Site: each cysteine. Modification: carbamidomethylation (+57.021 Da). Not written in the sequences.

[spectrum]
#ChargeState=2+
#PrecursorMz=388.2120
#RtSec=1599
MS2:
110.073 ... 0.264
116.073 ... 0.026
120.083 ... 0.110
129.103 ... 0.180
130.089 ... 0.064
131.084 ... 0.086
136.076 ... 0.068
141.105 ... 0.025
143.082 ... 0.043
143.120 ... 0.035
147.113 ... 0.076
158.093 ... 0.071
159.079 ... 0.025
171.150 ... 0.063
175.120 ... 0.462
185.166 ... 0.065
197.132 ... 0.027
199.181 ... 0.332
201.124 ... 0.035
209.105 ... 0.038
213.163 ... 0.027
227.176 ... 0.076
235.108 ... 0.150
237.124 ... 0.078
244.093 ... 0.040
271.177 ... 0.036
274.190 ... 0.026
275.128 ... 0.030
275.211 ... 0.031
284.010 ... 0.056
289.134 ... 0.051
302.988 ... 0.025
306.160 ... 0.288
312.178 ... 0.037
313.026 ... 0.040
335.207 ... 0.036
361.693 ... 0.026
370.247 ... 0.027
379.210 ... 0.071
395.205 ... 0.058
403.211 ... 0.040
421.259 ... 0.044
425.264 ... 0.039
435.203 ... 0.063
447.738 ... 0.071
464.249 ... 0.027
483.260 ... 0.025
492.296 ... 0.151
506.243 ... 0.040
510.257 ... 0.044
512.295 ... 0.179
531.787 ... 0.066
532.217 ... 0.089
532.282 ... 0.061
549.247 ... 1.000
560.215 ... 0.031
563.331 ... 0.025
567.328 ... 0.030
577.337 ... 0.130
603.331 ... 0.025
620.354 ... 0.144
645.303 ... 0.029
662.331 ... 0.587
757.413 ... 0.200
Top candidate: IIGAN(+0.98)MR
P(correct): 90%
Modified residues: deamidation on N5
Chemical formula: C32H58N10O10S
Error: +4.7 ppm
Explained intensity: 49%
Neutral mass: 774.409 Da
Residues the ladder does not order: G3-N5
Marked peaks: 549.247: y5; 662.331: y6; 175.120: y1; 199.181: a2; 306.160: y2; 532.217: y5-17; 227.176: b2; 158.093: y1-17; 379.210: precursor-18(2+); 289.134: y2-17; 244.093: internal-GAN(+0.98); 275.128: y5(2+); 645.303: y6-17
Probable second peptide in the scan: PPAHHQAFVR (3+, m/z 387.21): 274.190: y2; 403.211: b4; 421.259: y3; 492.296: y4; 620.354: y5; 757.413: y6

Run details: Taxon: Homo sapiens. The protein sample was treated with trypsin for digestion. The fragmentation method was HCD.